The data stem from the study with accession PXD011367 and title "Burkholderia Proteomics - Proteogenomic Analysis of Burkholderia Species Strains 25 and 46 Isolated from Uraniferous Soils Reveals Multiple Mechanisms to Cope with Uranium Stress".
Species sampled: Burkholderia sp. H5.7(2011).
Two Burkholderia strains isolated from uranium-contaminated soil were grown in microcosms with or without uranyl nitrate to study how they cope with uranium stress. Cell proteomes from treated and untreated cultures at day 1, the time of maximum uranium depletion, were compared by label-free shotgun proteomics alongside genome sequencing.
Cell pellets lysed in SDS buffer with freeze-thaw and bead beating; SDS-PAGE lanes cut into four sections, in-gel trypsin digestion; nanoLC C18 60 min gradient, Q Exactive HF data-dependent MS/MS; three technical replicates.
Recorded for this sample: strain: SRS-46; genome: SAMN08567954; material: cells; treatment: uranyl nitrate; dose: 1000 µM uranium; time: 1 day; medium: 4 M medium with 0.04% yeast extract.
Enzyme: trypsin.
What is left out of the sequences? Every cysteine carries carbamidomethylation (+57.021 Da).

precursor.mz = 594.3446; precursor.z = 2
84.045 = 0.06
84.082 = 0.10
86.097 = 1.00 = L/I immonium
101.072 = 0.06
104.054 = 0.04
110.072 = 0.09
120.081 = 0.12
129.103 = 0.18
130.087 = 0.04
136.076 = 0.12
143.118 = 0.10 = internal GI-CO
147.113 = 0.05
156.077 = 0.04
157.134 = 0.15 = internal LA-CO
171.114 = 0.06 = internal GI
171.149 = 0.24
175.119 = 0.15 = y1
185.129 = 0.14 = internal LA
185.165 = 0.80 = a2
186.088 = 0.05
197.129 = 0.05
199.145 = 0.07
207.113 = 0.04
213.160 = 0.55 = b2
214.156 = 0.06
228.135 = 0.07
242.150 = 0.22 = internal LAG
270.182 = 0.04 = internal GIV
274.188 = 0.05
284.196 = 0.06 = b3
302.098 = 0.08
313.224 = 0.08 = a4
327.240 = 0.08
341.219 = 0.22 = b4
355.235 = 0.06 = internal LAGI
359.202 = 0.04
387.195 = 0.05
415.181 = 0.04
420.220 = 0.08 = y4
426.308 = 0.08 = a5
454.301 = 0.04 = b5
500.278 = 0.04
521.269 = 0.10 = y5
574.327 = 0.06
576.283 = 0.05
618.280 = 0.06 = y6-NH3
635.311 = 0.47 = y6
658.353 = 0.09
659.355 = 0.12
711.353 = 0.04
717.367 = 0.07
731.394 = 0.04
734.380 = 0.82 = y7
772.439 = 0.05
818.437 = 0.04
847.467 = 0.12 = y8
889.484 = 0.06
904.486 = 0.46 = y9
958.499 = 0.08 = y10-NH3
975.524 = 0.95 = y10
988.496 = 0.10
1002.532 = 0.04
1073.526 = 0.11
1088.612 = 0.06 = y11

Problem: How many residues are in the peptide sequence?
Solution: Its length is 12 residues.

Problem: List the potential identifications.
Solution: VLAGIVNTSTGR, probability 0.99

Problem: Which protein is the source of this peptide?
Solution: 3-hydroxyisobutyrate dehydrogenase (mmsB, A0AAQ0JLD4, Burkholderia cepacia), residues 200 to 211 (other genes whose proteins hold it: 11).